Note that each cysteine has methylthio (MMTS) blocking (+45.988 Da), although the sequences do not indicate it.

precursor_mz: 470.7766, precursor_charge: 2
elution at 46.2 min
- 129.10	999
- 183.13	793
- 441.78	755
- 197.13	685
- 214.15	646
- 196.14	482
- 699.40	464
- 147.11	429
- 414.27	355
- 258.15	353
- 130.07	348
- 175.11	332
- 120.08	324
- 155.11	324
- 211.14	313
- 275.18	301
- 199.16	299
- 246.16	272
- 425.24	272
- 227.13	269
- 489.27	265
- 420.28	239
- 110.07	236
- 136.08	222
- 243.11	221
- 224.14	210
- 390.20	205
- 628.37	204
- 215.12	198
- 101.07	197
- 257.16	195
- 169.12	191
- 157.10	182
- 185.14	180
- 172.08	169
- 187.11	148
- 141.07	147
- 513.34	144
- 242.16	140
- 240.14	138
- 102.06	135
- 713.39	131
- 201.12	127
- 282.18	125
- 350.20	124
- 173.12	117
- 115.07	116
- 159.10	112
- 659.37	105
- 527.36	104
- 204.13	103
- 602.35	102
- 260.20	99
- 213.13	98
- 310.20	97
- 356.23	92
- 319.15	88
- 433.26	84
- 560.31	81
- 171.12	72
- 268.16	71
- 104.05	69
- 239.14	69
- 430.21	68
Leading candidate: QLPIVDQK 0.99
PTMs: none; Elemental formula: C42H73N11O13; Precursor mass error: -0.3 ppm; Intensity explained: 19%; Backbone bonds with an ion: 5 of 7; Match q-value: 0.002; Neutral mass: 939.539 Da
Ions assigned: 214.15 -> a_2, 699.40 -> y_6, 258.15 -> y_2-NH3, 275.18 -> y_2, 489.27 -> y_4, 224.14 -> b_2-H2O, 390.20 -> y_3, 101.07 -> a_1, 257.16 -> y_2-H2O, 602.35 -> y_5

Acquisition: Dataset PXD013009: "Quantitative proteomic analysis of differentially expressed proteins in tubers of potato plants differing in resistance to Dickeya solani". The analysed material came from Solanum tuberosum. Experimental condition: material: tuber tissue. Proteolysis was carried out with trypsin. The instrument in this experiment was Q Exactive.